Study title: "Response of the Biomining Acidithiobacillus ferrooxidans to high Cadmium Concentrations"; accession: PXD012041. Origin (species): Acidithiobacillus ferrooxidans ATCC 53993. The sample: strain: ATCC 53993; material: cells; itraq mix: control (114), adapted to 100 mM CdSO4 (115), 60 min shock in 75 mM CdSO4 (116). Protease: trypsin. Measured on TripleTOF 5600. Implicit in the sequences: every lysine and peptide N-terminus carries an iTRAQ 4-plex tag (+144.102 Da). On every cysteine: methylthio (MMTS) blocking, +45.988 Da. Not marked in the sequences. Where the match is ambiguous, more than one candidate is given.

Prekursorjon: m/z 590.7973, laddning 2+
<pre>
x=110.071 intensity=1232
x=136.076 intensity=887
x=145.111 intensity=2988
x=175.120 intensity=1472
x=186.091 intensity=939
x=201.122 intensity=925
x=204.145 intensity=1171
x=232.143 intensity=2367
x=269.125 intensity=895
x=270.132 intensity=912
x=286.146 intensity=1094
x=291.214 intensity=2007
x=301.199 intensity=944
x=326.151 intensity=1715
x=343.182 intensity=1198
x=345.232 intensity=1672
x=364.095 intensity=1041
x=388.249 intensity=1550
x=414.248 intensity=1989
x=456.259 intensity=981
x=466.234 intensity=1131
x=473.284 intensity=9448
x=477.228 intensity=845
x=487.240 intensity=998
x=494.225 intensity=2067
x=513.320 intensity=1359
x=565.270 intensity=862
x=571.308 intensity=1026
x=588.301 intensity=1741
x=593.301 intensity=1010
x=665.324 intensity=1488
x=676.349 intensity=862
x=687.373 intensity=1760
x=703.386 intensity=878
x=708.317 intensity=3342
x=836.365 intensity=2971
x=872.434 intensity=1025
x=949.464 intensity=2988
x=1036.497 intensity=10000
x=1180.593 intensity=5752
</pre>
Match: SLCVDLGQR, probability 99%
Mods: only the fixed ones | Elemental formula: C45[13C]3H85N14[15N]O15S2 | Calculated mass: 1179.5862 Da | Intensity explained: 55% | Protein match: 3-dehydroquinate synthase (aroB, B5EP40) | Species: Acidithiobacillus ferrooxidans | Measured neutral mass: 1179.580 Da
Assignments: [(473.284, "y4"), (1180.593, "parent"), (708.317, "b5"), (145.111, "tag ion"), (949.464, "y8"), (836.365, "y7"), (232.143, "b1"), (494.225, "b3"), (687.373, "y6"), (588.301, "y5"), (345.232, "b2"), (175.120, "y1"), (204.145, "a1"), (466.234, "a3"), (286.146, "y2-NH3"), (593.301, "b4"), (456.259, "y4-NH3")]